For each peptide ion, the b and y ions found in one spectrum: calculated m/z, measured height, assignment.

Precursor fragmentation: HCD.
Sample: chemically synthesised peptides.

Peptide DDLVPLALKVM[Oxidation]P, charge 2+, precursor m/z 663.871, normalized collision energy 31
116.071 80 y1
231.061 180 b2
263.106 30 y2
344.145 999 b3
362.174 20 y3
394.241 30 y7 2+
442.767 240 y8 2+
443.214 90 b4
490.269 100 y4
492.302 20 y9 2+
603.353 70 y5
674.391 140 y6
787.475 60 y7
884.527 649 y8
983.596 20 y9
1064.635 10 b10

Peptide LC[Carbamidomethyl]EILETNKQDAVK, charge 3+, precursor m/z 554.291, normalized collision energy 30
147.113 360 y1
246.181 120 y2
274.122 370 b2
317.218 110 y3
403.165 320 b3
432.245 50 y4
452.248 100 y8 2+
516.249 80 b4
516.770 90 y9 2+
560.304 70 y5
573.312 400 y10 2+
629.854 380 y11 2+
672.827 20 b11 2+
688.399 60 y6
694.375 909 y12 2+
774.390 999 y13 2+
802.442 90 y7
903.489 200 y8
1032.532 230 y9
1145.616 200 y10
1258.700 40 y11

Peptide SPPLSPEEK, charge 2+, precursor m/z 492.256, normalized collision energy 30
147.113 20 y1
185.092 310 b2
276.155 70 y2
282.145 40 b3
395.229 20 b4
400.213 160 y7 2+
448.740 310 y8 2+
482.261 10 b5
502.251 180 y4
589.283 170 y5
702.367 100 y6
799.420 999 y7

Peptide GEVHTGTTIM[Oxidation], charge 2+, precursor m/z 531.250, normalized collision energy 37
166.053 999 y1
187.071 40 b2
279.137 110 y2
423.199 170 b4
481.233 10 y4
524.246 150 b5
581.268 60 b6
682.315 60 b7
783.363 90 b8

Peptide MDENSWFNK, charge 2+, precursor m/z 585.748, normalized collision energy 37
147.113 360 y1
247.075 829 b2
261.156 999 y2
376.117 140 b3
408.224 969 y3
577.192 20 b5
594.303 380 y4
681.336 340 y5
795.378 280 y6
924.421 220 y7
1039.448 350 y8

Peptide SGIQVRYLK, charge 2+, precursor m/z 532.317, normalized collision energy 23
147.113 509 y1
258.145 180 b3
260.197 90 y2
386.203 160 b4
402.722 140 b7 2+
403.748 280 y6 2+
423.260 120 y3
459.264 80 b8 2+
460.290 340 y7 2+
485.272 110 b5
488.801 220 y8 2+
579.361 210 y4
641.373 130 b6
678.430 420 y5
804.436 240 b7
806.488 679 y6
917.520 999 b8
919.572 50 y7

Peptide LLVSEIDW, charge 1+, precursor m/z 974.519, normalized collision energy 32
205.097 150 y1
227.175 999 b2
320.124 370 y2
326.244 250 b3
413.276 120 b4
433.208 90 y3
542.318 290 b5
655.403 60 b6

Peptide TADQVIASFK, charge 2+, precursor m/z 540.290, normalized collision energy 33
147.113 310 y1
173.092 749 b2
288.119 220 b3
294.181 270 y2
381.213 490 y3
416.178 140 b4
452.250 629 y4
515.246 80 b5
565.334 869 y5
664.403 609 y6
792.461 260 y7
907.488 999 y8
978.525 140 y9

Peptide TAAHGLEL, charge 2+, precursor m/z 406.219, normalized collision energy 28
132.102 999 y1
173.092 240 b2
219.608 10 b5 2+
261.145 40 y2
276.150 60 b6 2+
340.672 110 b7 2+
381.188 200 b4
438.210 470 b5
551.294 769 b6
568.309 70 y5
639.346 220 y6
680.336 879 b7
710.383 120 y7

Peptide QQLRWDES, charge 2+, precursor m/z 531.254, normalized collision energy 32
106.050 527 y1
235.092 83 y2
257.124 139 b2
350.119 28 y3
356.698 28 b5 2+
370.208 28 b3
478.733 347 b7 2+
526.310 97 b4
536.199 42 y4
692.300 513 y5
712.389 69 b5
805.384 999 y6
827.416 208 b6
933.442 222 y7
956.458 97 b7

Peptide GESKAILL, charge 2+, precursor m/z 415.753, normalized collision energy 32
132.102 869 y1
187.071 250 b2
245.186 260 y2
274.103 50 b3
402.198 160 b4
473.235 539 b5
586.320 999 b6
644.434 150 y6
699.404 160 b7